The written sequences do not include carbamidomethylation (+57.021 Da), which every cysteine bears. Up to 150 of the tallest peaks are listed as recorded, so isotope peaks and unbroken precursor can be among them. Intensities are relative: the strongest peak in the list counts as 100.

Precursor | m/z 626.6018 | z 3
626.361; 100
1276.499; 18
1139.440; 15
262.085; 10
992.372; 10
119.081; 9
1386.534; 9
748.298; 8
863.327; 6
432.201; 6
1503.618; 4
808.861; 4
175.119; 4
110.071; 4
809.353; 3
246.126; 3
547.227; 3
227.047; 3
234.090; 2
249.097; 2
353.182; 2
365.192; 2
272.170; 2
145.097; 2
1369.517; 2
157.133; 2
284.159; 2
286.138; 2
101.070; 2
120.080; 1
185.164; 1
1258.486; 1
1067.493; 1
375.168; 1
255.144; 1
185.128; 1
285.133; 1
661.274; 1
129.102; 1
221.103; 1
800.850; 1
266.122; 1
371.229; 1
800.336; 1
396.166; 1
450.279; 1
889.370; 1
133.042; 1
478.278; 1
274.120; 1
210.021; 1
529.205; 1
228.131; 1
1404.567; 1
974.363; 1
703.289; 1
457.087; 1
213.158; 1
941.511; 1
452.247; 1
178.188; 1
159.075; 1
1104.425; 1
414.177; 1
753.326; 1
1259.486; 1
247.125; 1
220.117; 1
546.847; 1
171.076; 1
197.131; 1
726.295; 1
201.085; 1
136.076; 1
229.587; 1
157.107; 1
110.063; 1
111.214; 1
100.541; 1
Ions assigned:
m/z 175.119: y1
m/z 272.170: y2
m/z 432.201: y3
m/z 547.227: y4
m/z 274.120: y4^2
m/z 661.274: y5
m/z 748.298: y6
m/z 863.327: y7
m/z 992.372: y8
m/z 1139.440: y9
m/z 1276.499: y10
m/z 1404.567: y11
m/z 1503.618: y12
m/z 808.861: y13^2
m/z 262.085: b2
m/z 375.168: b3
m/z 157.107: y1-18
m/z 255.144: y2-17
m/z 974.363: y8-18
m/z 1258.486: y10-18
m/z 1386.534: y11-18
m/z 800.336: y13-17^2
m/z 234.090: a2
m/z 185.164: IV-28 internal
m/z 213.158: IV internal
m/z 266.122: QH internal
m/z 285.133: HF internal
m/z 365.192: VQH internal
m/z 396.166: HFE-18 internal
m/z 414.177: HFE internal
m/z 478.278: IVQH internal
m/z 529.205: HFED internal
m/z 101.070: Q immonium
m/z 110.071: H immonium
m/z 120.080: F immonium
m/z 133.042: C(cam) immonium
m/z 1259.486: y10-18 isotope
Likeliest peptide: TCIVQHFEDSNDCPR, 99%
Monoisotopic mass: 1876.7832 Da | Precursor mass error: +0.2 ppm | Backbone bonds with an ion: 13 of 14 | Precursor neutral mass: 1876.784 Da

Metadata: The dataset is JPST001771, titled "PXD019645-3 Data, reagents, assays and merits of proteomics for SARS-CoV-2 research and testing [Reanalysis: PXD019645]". Experimental condition: material: cells. Digestion was done with trypsin. MS instrument: Orbitrap Fusion Lumos.